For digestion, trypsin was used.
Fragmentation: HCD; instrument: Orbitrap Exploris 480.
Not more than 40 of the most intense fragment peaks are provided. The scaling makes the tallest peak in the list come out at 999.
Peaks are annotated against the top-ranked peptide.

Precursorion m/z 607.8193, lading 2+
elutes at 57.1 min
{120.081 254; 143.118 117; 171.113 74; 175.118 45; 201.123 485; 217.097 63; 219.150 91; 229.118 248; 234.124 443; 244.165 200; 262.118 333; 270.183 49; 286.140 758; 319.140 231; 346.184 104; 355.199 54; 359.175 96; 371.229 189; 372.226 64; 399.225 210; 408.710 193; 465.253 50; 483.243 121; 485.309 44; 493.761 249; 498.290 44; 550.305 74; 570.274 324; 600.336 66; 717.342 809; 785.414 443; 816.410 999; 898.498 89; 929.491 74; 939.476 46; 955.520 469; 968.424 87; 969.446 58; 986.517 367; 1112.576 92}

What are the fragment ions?
175.118	y1
346.184	y3
483.243	y4
570.274	y5
717.342	y6
359.175	y6^2+
816.410	y7
408.710	y7^2+
929.491	y8
465.253	y8^2+
986.517	y9
493.761	y9^2+
550.305	y10^2+
229.118	b2
286.140	b3
399.225	b4
498.290	b5
201.123	a2
371.229	a4
143.118	int(LG-CO)
171.113	int(LG)
270.183	int(GIV)
120.081	imm F

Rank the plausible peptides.
- DLGIVFSHGNR	0.99

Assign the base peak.
For m/z 816.410, the assignment is y7: the last 7 residues (VFSHGNR), charge 1+.

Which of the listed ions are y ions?
y1, y3, y4, y5, y6, y7, y8, y9 and y10.